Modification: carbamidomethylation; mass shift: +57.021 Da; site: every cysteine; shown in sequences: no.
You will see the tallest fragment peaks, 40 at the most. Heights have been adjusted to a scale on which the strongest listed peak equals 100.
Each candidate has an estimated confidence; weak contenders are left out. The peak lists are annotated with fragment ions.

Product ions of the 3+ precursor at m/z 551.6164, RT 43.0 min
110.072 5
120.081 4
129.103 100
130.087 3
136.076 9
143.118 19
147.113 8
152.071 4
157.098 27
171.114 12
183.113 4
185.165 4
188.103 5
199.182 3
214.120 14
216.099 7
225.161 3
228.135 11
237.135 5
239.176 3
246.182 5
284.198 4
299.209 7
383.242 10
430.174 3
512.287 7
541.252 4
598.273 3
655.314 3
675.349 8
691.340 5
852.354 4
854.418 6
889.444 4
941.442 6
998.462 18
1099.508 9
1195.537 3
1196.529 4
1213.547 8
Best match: none found
Observed mass: 1651.827 Da

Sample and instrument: The sample material stems from Homo sapiens. Digested with trypsin. Instrument and fragmentation method: Q Exactive, HCD.